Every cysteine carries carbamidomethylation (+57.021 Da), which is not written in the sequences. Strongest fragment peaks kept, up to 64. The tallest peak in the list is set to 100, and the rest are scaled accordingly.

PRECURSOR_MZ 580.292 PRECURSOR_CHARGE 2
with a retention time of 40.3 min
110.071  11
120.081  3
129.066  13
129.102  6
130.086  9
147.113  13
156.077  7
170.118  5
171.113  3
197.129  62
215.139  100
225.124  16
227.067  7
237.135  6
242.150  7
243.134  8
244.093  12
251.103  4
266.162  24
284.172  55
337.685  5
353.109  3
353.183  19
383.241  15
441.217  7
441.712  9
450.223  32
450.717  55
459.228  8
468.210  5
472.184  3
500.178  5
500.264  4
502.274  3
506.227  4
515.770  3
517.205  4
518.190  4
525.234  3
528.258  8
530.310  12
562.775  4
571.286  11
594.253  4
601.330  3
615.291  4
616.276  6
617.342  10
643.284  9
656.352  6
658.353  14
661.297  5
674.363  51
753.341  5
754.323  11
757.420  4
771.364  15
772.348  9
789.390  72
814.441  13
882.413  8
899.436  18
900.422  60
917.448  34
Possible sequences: {"EIQDGSFVHK": 0.99}
Molecular formula: C51H78N14O17
Monoisotopic mass: 1158.5669 Da
Cleavages seen: 9 of 9
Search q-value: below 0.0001
Protein match: Ketol-acid reductoisomerase (NADP(+)) (ilvC, P9WKJ7)
Protein positions: 282-291
Measured neutral mass: 1158.569 Da
Order taken from the database: none
Ion assignments: 110.071: H immonium | 120.081: F immonium | 129.102: y1-H2O | 130.086: y1-NH3 | 147.113: y1 | 215.139: a2 | 225.124: b2-H2O | 237.135: internal VH | 242.150: internal IQ | 243.134: b2 | 244.093: internal QD | 266.162: y2-H2O | 284.172: y2 | 337.685: y6++ | 353.183: b3-H2O | 383.241: y3 | 450.223: y8-H2O++ | 450.717: y8-NH3++ | 459.228: y8++ | 468.210: b4-H2O | 515.770: y9++ | 525.234: b5-H2O | 530.310: y4 | 571.286: prec-H2O++ | 617.342: y5 | 656.352: y6-H2O | 674.363: y6 | 789.390: y7 | 899.436: y8-H2O | 900.422: y8-NH3 | 917.448: y8

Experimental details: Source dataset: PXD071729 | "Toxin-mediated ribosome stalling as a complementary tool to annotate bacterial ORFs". Sample source (organism): Mycobacterium tuberculosis H37Rv. The study uses induction of the ribosome-stalling toxin VapC4 in Mycobacterium tuberculosis to find newly synthesized proteins and help annotate open reading frames. A vapC4 expression plasmid was induced (or not) with anhydrotetracycline in a parental strain and a vapBC4 deletion strain, and nascent proteins were labelled and enriched. Cultures induced with anhydrotetracycline 36 h, labelled with azidohomoalanine 12 h; newly synthesized proteins captured on alkyne click-chemistry resin, on-column trypsin digestion; label-free LC-MS/MS on Orbitrap Eclipse. The protease here was trypsin. For these measurements the instrument was Orbitrap Eclipse.